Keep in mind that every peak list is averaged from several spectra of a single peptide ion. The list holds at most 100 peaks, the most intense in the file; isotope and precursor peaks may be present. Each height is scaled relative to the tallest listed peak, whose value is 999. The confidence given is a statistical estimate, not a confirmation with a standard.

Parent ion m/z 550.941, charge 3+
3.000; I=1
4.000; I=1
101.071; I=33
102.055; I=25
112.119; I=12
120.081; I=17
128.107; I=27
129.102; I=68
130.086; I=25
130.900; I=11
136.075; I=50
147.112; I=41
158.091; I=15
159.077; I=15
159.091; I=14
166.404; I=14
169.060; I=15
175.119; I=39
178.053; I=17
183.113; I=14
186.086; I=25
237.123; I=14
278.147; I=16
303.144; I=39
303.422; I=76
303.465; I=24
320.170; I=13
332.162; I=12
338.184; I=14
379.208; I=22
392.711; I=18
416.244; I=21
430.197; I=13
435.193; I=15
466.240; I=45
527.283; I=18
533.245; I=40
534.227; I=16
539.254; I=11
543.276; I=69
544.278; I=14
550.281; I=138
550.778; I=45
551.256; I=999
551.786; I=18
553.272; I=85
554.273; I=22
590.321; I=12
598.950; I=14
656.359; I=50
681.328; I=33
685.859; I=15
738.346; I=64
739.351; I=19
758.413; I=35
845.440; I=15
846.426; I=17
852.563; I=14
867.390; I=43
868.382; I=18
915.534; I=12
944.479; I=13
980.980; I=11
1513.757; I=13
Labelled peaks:
y1 +R	175.119
y3 +GF	379.208
y4 +S	466.240
y5 +S	553.272
y6 +Q	681.328
y7 +G	738.346
y8 +E	867.390
b4	430.197
b5 +L	543.276
b6 +L	656.359
b7++ +Q	392.711
y6-H2O++	332.162
b2-H2O	169.060
b6-NH3++	320.170
a2	159.077
imm(Q)	101.071
imm(E)	102.055
imm(F)	120.081
b5 iso1	544.278
y5 iso1	554.273
y7 iso1	739.351
y8 iso1	868.382
Peptide call: DAKDLLQEGQSSGFR
P(correct): 99%
Elemental formula: C69H111N21O26; Intensity explained: 25%; Cleavages seen: 10 of 14; Order not shown by the fragments: D1-D4, G13-F14

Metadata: Origin (species): Escherichia coli. The technique used to fragment the peptides was HCD.